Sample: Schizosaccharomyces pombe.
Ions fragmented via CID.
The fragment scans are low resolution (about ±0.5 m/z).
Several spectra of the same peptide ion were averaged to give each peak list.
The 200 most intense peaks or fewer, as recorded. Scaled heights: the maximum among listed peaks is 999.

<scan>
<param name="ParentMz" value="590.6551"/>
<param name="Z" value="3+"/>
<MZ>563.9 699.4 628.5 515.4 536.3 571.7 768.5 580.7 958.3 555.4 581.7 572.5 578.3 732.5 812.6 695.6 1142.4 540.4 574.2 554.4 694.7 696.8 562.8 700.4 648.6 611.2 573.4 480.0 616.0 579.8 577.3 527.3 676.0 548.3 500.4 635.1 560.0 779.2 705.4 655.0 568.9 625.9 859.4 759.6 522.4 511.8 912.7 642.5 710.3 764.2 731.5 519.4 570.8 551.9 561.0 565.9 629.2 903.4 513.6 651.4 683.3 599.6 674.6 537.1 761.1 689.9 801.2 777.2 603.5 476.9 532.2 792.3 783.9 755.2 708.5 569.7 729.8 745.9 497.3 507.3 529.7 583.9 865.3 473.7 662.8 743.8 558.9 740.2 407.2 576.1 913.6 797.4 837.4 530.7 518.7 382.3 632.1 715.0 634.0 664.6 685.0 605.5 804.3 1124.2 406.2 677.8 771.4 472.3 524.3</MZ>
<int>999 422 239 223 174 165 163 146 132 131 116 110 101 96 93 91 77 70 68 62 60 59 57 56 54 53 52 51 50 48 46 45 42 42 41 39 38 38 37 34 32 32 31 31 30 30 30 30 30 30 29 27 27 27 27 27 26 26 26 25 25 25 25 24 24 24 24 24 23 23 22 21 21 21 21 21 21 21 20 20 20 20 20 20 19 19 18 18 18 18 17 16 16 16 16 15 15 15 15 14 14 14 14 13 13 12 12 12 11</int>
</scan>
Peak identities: y5 at 515.4, b10++ at 536.3, b5 at 540.4, b11++ or y11-H2O++ at 571.7, y11++ at 580.7, y6 at 628.5, y7 at 699.4, y7 isotope at 700.4, y15++ at 768.5, y8 or b16++ at 812.6, b8 at 859.4, b9 at 958.3
Proposed sequence: AYFSAATM[Oxidation]VIAIPTGIK
Conf.: secure
Runners-up: n/a
Modified residues: oxidation on M8; Elemental formula: C82H132N18O23S; Backbone bonds with an ion: 8 of 16